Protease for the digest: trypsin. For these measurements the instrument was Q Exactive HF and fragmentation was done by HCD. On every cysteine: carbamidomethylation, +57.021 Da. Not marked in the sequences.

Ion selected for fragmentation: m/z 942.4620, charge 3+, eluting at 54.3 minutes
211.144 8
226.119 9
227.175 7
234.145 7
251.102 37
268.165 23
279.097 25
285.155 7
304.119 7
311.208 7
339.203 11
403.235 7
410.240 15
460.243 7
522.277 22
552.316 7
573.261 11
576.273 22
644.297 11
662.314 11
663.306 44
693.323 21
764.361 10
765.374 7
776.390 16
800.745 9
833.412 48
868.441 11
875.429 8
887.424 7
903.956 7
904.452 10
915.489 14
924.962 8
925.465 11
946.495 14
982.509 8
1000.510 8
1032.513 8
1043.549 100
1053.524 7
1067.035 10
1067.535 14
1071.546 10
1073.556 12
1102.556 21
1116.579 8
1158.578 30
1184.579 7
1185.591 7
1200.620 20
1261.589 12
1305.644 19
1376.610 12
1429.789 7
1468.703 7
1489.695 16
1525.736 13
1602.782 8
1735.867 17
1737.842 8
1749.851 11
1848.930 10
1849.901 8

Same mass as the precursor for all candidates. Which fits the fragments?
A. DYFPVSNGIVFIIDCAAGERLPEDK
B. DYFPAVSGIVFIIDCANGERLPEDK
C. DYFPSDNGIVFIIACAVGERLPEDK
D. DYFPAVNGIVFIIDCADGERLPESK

Option D: DYFPAVNGIVFIIDCADGERLPESK.

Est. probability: 0.99
Fragment assignments:
234.145,y2
251.102,a2
268.165,int. PAV
279.097,b2
285.155,int. AVN
460.243,y4
552.316,int. PAVNGI
693.323,b6
800.745,y22^3
875.429,y15^2
915.489,y8
924.962,y16^2
925.465,y16^2 iso1
1067.035,y19^2
1067.535,y19^2 iso1
1116.579,y20^2
1200.620,y22^2
1261.589,y11
1376.610,y12
1489.695,y13
1602.782,y14
1749.851,y15
1848.930,y16